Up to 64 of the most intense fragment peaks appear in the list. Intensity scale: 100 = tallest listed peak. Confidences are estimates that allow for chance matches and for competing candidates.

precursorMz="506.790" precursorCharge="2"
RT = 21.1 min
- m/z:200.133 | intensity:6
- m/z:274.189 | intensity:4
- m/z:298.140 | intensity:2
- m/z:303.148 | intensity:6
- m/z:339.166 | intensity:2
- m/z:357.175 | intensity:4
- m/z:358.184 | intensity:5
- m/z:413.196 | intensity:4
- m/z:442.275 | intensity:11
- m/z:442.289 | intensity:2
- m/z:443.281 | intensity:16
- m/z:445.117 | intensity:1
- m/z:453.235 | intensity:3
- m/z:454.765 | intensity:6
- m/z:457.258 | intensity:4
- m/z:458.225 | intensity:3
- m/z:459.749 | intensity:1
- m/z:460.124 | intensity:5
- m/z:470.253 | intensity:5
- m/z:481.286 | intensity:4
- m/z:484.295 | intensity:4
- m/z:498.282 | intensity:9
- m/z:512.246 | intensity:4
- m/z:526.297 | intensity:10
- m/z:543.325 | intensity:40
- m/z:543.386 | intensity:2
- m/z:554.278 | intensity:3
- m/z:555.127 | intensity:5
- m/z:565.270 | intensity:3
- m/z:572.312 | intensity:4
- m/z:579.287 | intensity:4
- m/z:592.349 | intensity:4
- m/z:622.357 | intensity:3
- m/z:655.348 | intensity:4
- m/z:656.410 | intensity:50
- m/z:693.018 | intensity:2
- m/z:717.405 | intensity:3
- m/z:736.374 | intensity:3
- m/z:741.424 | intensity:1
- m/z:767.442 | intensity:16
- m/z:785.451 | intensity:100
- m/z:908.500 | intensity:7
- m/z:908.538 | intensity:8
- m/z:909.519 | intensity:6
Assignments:
274.189	y2 +VR
442.275	y4 +PA
543.325	y5 +T
656.410	y6 +L
785.451	y7 +E
357.175	b3 +NLE
470.253	b4 +L
526.297	y5-NH3
767.442	y7-H2O
339.166	b3-H2O
453.235	b4-NH3
554.278	b5-NH3
498.282	p-NH3++
Possible identities:
  NLELTPAVR (confidence 99%)
Modified residues: none | Formula: C44H77N13O14 | Explained intensity: 66% | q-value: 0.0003 | Measured neutral mass: 1011.565 Da | Order not fixed by the main ion series: N1-L2, P6-A7, V8-R9

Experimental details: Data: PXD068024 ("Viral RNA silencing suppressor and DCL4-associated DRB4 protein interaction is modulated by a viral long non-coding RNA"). Source organism: Nicotiana benthamiana. Conditions of this sample: material: leaf; treatment: TurboID-EYFP-p14 (bait); extract: streptavidin enrichment of biotinylated proteins; dose: 200 µM biotin; time: 40 h post-infiltration plus 6 h biotin; method: timsTOF Pro 2, DDA. Digest: trypsin.